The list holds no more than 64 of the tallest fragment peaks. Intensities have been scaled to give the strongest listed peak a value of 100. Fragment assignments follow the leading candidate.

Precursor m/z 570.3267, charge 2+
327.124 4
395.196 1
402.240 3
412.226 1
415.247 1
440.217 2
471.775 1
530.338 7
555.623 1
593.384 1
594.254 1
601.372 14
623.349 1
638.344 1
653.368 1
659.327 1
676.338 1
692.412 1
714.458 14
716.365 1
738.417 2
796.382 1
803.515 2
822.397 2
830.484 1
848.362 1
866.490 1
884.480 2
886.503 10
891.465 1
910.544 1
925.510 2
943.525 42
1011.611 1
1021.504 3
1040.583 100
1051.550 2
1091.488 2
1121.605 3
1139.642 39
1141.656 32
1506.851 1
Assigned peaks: 402.240 y(3) +VQR; 530.338 y(4) +K; 601.372 y(5) +A; 714.458 y(6) +L; 415.247 y(7)^2 +D; 886.503 y(8) +G; 943.525 y(9) +G; 1040.583 y(10) +P; 738.417 b(8); 925.510 y(9)-H2O; 1139.642 precursor; 327.124 int(PGGD); 440.217 int(PGGDL)
Interpretation: VPGGDLAKVQR (high, 99%)
Modified residues: none
Calculated monoisotopic mass: 1138.6459 Da
Mass error: -6.1 ppm
Explained intensity: 77%
Cleavages seen: 8 of 10
Order not shown by the fragments: V9-R11

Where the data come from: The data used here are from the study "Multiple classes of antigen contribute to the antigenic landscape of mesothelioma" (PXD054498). Sample source (organism): Homo sapiens. Recorded for this sample: material: pleural effusion cells; clinical group: epithelioid malignant pleural mesothelioma; extract: HLA class I peptides (W6/32 immunoprecipitation). Protease treatment was omitted before the peptides were measured. Instrument for these spectra: Bruker Daltonics timsTOF series.